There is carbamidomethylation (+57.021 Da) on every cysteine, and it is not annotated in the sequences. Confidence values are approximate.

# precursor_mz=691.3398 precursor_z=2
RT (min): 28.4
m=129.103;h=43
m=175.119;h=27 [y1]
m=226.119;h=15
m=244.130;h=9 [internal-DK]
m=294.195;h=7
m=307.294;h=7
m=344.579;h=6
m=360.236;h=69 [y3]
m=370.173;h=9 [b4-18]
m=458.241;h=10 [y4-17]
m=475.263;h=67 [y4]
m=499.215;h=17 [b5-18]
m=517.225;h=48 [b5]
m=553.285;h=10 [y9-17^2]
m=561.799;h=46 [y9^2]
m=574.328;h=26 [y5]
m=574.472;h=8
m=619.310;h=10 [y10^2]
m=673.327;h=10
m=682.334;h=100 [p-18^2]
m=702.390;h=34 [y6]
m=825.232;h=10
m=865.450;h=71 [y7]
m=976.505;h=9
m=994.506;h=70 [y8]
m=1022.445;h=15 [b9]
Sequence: GSDKEYQVN[Deamidated]GKR
Probability: 0.99
Could also be: n/a
Modifications: deamidation on N9; Chemical formula: C57H92N18O22; Precursor error: +1.2 ppm; Bond coverage: 9 of 11; Protein match: Neuronal-specific septin-3 (SEPTIN3, Q9UH03); Residues: 265-276; Organism: Homo sapiens

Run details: Sample species: Homo sapiens. Fragment ions were generated by HCD.